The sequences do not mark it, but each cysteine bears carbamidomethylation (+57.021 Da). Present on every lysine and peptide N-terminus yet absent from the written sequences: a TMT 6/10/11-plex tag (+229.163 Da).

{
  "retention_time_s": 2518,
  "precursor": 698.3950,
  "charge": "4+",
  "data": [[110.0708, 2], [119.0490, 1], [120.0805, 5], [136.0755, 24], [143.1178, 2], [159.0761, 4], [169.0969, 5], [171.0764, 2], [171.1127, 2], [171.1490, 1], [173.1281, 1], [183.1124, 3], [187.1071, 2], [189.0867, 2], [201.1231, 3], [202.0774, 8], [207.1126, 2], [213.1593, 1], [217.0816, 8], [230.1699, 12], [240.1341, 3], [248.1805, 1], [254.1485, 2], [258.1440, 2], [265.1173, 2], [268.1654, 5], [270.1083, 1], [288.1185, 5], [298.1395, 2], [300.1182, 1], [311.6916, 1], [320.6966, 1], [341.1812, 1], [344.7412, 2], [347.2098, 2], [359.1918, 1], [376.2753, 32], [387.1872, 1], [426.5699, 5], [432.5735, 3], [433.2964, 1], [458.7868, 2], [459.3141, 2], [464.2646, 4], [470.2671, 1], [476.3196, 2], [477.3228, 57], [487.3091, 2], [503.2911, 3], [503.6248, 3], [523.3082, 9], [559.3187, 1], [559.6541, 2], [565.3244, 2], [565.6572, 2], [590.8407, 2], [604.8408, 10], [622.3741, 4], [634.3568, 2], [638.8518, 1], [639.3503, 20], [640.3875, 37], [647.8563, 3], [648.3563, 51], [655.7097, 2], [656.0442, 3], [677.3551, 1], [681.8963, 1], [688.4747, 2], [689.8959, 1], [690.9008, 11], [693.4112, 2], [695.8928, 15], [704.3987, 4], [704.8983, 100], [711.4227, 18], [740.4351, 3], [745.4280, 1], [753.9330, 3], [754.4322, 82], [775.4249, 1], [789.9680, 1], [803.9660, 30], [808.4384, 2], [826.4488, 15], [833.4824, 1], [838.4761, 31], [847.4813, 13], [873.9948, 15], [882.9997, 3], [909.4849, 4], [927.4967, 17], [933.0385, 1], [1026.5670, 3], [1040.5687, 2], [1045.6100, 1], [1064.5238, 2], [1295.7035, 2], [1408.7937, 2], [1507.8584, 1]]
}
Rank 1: TKPMEYSLVVSAVTDAYTK
Confidence in the match: very high
Elemental formula: C118[13C]12H211N24[15N]3O37S
Calculated monoisotopic mass: 2789.5494 Da
Matched intensity: 86%
Bonds covered: 16 of 18
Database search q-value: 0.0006
Observed mass: 2789.551 Da
Fragment assignments: {"imm Y": 136.0755, "int AV-CO": 143.1178, "int SA": 159.0761, "int VS-H2O": 169.0969, "int AV": 171.1127, "int SL-CO": 173.1281, "int SL-H2O": 183.1124, "int VS": 187.1071, "int TD-CO": 189.0867, "int SL": 201.1231, "int LV": 213.1593, "int TD": 217.0816, "whole tag": 230.1699, "int VSA-H2O": 240.1341, "int VSA": 258.1440, "int YT": 265.1173, "int TDA-H2O": 270.1083, "int TDA": 288.1185, "y3-H2O(2+)": 311.6916, "y3(2+)": 320.6966, "b2(2+)": 344.7412, "y4-H2O(2+)": 347.2098, "int SAVT": 359.1918, "y1": 376.2753, "int AVTD": 387.1872, "b4(2+)": 458.7868, "y2-H2O": 459.3141, "y2": 477.3228, "b5(2+)": 523.3082, "b6(2+)": 604.8408, "y3-H2O": 622.3741, "b7-H2O(2+)": 639.3503, "y3": 640.3875, "b7(2+)": 648.3563, "b2": 688.4747, "y4-H2O": 693.4112, "b8-H2O(2+)": 695.8928, "b8(2+)": 704.8983, "y4": 711.4227, "b9-H2O(2+)": 745.4280, "b9(2+)": 754.4322, "b10(2+)": 803.9660, "y5-H2O": 808.4384, "y5": 826.4488, "b11-H2O(2+)": 838.4761, "b11(2+)": 847.4813, "b12-H2O(2+)": 873.9948, "b12(2+)": 882.9997, "y6-H2O": 909.4849, "y6": 927.4967, "y7": 1026.5670, "b15(2+)": 1040.5687, "b5": 1045.6100, "b7": 1295.7035, "b8": 1408.7937, "b9": 1507.8584}

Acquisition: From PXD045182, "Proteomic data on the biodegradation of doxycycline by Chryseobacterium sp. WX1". Species: Chryseobacterium sp. P567. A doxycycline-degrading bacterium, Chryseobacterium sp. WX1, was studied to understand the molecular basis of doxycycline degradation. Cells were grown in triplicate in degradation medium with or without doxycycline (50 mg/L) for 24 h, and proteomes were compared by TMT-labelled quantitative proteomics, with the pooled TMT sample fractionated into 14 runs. Experimental condition: strain: WX1; material: cells; time: 24 h; medium: doxycycline degradation medium. Digestion was done with trypsin. Mass spectrometer: Orbitrap Exploris 480. Fragmentation method: HCD.